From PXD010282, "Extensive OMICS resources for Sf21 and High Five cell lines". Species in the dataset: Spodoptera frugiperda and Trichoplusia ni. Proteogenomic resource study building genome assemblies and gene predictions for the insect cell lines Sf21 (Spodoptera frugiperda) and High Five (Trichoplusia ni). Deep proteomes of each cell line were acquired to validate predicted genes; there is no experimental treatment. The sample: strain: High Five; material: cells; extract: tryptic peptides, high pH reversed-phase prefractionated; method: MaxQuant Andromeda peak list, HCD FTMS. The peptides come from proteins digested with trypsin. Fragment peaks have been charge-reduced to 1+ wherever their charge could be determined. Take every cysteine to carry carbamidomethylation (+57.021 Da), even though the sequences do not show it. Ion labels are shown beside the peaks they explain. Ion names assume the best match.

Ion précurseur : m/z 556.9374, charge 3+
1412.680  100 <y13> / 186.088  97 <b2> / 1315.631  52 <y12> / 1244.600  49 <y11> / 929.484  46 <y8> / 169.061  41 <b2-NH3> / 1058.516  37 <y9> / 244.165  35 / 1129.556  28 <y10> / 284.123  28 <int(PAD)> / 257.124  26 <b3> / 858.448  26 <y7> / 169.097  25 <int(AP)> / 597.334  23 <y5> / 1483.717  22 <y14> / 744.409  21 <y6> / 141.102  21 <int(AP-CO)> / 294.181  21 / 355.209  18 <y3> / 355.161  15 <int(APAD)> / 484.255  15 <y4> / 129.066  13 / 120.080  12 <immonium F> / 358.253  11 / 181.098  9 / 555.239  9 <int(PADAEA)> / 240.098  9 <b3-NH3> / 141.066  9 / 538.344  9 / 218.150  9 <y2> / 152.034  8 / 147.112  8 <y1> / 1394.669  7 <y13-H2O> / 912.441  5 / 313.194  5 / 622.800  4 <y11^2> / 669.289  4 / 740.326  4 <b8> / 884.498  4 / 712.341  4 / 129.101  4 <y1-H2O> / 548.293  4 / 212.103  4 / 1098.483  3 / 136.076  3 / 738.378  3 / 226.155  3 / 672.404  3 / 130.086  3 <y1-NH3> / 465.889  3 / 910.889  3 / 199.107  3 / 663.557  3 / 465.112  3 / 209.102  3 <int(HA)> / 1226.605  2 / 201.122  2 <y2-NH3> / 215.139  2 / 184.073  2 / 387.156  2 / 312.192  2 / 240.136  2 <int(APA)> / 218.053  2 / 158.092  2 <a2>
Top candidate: GQAPADAEANFLEHAK (confidence 99%)
Formula: C72H109N21O25 | Precursor mass error: +0.0 ppm | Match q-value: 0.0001 | Source protein: protein-tyrosine-phosphatase (LOC113498538, A0A7E5W1I4) | Organism: Trichoplusia ni | Stretches of unproven order: G1-Q2